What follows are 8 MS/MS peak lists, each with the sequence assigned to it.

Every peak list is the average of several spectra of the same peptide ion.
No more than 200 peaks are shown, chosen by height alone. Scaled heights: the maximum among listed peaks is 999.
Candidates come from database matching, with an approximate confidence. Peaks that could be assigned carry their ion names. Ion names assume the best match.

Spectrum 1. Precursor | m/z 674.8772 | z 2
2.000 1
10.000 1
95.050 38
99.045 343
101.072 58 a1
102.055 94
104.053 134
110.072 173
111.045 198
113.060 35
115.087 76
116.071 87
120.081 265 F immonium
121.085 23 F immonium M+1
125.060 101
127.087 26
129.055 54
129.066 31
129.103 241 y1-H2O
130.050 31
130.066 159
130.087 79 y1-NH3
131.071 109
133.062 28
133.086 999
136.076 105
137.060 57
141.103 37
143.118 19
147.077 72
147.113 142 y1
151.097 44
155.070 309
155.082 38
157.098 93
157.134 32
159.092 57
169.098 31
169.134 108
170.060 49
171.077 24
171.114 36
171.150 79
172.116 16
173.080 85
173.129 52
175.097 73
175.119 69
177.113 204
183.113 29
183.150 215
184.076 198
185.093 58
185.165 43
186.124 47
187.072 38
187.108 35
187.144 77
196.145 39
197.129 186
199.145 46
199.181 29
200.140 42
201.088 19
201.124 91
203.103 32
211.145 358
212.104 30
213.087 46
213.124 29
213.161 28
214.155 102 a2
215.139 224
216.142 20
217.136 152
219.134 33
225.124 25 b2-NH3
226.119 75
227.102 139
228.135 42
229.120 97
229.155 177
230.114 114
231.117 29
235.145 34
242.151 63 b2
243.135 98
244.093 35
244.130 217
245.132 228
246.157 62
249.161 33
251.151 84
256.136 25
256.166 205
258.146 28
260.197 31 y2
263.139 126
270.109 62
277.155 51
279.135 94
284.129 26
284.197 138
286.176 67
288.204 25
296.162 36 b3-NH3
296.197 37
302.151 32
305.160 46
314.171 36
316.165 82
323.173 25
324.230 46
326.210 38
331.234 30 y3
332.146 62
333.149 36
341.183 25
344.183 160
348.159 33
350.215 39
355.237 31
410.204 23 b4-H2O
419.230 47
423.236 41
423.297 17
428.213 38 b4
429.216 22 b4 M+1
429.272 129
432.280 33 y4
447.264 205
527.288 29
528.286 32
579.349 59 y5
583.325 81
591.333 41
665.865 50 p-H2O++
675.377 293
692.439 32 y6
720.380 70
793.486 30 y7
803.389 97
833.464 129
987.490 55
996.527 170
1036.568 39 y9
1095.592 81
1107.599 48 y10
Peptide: QLADQTIFTALK
Certainty: probable, 90%
Alternative assignments: none close
Modifications: none | Matched intensity: 12% | Species: Escherichia coli

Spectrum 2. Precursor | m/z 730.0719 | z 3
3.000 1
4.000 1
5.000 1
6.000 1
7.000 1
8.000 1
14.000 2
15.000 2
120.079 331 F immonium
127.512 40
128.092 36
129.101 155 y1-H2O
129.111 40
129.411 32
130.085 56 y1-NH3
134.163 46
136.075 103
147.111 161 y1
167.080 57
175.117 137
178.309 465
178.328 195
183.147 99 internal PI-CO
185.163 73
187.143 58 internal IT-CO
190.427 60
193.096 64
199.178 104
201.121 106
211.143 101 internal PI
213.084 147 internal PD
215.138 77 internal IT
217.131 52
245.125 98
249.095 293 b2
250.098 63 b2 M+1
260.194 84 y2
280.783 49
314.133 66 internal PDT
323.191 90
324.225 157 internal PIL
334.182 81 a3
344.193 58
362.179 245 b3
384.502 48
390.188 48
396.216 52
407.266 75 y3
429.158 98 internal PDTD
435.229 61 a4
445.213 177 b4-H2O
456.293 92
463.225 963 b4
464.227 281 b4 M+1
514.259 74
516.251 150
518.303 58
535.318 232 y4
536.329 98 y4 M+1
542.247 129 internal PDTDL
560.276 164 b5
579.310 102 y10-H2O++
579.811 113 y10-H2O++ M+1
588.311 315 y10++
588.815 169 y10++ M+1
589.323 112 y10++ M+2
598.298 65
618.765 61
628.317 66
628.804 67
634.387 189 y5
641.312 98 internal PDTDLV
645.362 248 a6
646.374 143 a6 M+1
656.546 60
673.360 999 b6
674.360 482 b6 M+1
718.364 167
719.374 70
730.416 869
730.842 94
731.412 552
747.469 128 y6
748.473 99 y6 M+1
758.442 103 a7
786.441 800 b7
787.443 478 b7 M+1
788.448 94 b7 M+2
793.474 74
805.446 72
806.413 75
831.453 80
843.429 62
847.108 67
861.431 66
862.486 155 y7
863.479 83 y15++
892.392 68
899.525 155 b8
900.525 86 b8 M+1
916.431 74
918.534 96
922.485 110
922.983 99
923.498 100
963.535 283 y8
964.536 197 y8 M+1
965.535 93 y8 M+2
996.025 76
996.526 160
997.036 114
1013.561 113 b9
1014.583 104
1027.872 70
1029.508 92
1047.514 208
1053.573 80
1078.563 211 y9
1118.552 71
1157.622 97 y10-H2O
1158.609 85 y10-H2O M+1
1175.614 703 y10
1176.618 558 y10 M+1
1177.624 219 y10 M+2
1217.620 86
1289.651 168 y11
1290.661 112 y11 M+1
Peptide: Q[Gln->pyro-Glu]HITPILINPDTDLVQFLK
Certainty: secure, 99%
Alternative assignments: none close
Modifications: cyclisation to pyroglutamate on Q1 | Matched intensity: 65% | Species: Escherichia coli

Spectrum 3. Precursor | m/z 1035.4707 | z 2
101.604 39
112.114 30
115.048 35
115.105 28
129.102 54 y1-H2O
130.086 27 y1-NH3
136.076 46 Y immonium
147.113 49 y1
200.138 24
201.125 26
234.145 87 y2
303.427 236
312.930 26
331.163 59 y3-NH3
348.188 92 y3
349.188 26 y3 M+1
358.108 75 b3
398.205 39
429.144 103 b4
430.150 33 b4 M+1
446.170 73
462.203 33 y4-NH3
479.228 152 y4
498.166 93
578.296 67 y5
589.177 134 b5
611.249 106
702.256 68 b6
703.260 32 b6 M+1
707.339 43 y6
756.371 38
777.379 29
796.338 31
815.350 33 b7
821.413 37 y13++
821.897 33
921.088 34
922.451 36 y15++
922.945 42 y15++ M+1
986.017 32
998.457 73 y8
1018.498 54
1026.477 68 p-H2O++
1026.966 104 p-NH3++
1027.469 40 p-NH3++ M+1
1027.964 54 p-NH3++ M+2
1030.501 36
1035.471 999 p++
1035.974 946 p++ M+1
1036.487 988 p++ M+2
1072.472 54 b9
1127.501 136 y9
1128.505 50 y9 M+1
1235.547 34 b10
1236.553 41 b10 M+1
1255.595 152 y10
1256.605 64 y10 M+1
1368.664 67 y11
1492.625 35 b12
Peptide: Q[Gln->pyro-Glu]DMAC[Carbamidomethyl]LLKEYQEVMNSK
Certainty: secure, 99%
Alternative assignments: none close
Modifications: cyclisation to pyroglutamate on Q1 and carbamidomethylation on C5 | Matched intensity: 83%

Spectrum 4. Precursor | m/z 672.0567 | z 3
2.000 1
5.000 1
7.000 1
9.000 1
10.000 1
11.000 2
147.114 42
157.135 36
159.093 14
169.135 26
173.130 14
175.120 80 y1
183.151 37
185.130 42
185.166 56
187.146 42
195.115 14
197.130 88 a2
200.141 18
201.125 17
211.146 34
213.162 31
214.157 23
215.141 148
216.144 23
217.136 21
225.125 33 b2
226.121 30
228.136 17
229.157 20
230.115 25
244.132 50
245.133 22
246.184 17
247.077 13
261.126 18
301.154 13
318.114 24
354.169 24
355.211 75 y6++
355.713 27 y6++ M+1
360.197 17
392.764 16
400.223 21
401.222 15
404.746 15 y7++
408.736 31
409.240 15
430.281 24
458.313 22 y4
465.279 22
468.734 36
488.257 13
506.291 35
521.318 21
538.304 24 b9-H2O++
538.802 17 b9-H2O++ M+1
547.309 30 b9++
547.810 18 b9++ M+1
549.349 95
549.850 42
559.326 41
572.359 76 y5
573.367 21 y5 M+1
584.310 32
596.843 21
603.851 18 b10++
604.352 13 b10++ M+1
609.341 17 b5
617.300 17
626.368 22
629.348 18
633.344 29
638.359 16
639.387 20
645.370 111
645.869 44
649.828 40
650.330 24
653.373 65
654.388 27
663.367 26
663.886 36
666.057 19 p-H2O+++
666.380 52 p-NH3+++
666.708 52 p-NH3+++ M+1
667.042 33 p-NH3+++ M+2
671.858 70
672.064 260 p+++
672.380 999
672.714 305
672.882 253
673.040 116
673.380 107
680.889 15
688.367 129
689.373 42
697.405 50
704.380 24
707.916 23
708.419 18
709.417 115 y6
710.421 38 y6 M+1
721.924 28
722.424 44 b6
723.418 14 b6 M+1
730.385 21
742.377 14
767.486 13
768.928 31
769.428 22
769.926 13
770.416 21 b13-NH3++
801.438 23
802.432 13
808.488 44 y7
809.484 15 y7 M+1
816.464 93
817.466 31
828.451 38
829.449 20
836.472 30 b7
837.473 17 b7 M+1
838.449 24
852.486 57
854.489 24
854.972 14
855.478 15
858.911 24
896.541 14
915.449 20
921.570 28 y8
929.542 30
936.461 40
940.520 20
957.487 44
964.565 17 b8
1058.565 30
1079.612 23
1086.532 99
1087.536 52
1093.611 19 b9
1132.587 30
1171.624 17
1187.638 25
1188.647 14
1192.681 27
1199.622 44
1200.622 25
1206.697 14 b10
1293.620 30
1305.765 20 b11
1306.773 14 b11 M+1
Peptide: Q[Gln->pyro-Glu]ILDRLNKELVHNVALR
Certainty: secure, 99%
Alternative assignments: none close
Modifications: cyclisation to pyroglutamate on Q1 | Matched intensity: 22% | Species: Escherichia coli

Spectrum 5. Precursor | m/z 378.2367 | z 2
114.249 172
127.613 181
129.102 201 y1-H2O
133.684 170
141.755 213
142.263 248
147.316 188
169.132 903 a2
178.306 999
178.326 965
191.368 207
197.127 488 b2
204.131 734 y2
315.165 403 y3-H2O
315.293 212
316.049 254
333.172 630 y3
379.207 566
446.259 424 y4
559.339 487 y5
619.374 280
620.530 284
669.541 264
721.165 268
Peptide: PVLIEGK
Certainty: secure, 99%
Alternative assignments: none close
Modifications: none | Matched intensity: 44% | Species: Escherichia coli

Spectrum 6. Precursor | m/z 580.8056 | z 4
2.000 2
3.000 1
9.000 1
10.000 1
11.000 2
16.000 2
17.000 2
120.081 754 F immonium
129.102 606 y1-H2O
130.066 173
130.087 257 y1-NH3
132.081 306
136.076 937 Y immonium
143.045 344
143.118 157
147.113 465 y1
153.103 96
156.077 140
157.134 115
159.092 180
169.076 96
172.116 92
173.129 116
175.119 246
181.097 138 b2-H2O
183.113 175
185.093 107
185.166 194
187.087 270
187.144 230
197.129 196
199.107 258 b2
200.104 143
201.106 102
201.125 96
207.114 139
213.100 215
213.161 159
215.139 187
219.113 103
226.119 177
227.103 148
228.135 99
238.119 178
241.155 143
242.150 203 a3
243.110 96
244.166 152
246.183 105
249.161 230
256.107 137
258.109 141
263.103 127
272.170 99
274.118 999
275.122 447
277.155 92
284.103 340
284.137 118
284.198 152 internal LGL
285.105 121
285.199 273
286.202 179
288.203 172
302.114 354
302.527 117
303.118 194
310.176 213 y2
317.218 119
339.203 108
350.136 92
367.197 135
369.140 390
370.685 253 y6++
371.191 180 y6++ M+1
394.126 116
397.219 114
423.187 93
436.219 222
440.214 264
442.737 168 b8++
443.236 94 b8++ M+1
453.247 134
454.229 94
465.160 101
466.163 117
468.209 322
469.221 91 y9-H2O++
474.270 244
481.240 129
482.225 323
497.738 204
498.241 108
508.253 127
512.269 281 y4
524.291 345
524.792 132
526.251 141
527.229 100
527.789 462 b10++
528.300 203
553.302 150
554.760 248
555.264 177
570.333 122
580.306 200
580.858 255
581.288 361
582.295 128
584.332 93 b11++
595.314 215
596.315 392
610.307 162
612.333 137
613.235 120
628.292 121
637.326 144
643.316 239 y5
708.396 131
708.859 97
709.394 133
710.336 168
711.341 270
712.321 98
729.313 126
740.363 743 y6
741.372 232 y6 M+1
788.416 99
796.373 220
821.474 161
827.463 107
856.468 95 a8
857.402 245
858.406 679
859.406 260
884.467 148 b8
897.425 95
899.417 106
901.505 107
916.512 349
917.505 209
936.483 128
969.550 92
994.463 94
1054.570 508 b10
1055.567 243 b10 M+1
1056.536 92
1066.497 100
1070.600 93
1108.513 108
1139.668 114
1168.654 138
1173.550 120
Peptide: PTADRPFVLGLPTGGTPMTTYK
Certainty: probable, 90%
Alternative assignments: none close
Modifications: none | Matched intensity: 26% | Species: Escherichia coli

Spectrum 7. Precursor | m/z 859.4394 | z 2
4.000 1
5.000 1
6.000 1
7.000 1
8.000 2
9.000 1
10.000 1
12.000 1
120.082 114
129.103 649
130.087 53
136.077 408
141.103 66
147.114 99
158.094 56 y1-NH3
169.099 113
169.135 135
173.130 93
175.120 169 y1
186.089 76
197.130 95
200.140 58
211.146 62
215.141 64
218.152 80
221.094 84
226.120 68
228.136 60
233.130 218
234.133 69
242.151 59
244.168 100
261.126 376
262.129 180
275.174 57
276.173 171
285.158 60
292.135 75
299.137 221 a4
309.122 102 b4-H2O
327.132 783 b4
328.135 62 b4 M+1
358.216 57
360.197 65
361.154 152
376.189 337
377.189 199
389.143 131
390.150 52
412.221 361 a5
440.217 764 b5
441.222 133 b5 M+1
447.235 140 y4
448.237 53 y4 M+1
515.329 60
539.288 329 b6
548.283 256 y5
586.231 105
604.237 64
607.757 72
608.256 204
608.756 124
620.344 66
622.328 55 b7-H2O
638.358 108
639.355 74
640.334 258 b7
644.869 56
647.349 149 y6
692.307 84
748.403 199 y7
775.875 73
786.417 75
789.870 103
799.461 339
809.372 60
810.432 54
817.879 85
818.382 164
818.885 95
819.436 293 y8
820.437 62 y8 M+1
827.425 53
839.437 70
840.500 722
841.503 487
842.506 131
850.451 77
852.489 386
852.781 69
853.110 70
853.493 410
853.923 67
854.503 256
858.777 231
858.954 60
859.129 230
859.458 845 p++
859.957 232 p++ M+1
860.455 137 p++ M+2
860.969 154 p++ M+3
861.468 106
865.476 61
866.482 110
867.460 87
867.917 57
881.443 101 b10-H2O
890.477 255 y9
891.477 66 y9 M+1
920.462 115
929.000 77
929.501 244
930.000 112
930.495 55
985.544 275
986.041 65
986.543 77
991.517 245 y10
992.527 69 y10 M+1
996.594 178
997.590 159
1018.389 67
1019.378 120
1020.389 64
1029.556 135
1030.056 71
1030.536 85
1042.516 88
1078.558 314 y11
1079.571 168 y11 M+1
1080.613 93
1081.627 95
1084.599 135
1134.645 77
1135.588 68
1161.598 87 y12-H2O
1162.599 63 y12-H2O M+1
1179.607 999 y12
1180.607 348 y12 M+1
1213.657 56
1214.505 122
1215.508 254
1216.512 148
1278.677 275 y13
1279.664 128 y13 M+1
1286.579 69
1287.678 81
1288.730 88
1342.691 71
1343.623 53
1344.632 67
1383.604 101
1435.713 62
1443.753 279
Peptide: Q[Gln->pyro-Glu]GSALVTSTAATVTGTNR
Certainty: secure, 99%
Alternative assignments: none close
Modifications: cyclisation to pyroglutamate on Q1 | Matched intensity: 38%

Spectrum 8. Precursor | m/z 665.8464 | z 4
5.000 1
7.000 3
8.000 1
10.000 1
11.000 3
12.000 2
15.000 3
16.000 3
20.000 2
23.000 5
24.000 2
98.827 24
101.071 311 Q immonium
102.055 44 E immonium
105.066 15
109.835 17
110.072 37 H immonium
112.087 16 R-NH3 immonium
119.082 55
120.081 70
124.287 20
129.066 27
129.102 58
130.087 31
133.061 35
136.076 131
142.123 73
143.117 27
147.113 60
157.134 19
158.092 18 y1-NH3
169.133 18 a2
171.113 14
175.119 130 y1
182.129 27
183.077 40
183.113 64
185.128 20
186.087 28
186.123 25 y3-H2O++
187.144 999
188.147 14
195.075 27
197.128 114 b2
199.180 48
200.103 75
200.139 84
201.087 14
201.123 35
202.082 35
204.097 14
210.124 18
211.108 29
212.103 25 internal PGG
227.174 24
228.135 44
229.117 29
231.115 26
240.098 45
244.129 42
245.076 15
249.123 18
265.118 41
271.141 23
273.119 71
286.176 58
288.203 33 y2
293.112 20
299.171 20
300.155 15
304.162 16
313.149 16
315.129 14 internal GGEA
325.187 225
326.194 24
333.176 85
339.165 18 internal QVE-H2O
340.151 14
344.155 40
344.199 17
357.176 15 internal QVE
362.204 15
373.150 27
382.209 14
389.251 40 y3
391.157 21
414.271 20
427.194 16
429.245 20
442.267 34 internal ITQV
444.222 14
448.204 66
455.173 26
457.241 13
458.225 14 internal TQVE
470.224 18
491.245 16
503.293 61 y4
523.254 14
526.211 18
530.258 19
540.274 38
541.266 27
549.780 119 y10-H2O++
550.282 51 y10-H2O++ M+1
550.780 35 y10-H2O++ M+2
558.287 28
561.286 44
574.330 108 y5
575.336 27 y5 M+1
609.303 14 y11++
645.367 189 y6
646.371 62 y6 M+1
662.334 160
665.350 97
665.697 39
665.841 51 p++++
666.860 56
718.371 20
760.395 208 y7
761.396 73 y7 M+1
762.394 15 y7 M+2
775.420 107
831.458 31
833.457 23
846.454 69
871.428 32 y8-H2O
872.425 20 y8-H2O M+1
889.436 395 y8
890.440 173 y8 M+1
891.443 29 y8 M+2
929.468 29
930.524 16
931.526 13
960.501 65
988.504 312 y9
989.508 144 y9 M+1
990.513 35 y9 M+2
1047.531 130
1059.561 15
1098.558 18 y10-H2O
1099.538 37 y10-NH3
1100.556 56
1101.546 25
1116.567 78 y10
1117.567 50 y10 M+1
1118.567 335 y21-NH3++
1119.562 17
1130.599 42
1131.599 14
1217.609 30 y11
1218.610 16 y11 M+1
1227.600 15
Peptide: PVPGGEASAIQSVHITQVEDAANTLR
Certainty: probable, 85%
Alternative assignments: none close
Modifications: none | Matched intensity: 43%

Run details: The sample originates from Escherichia coli. How were the ions fragmented? By HCD.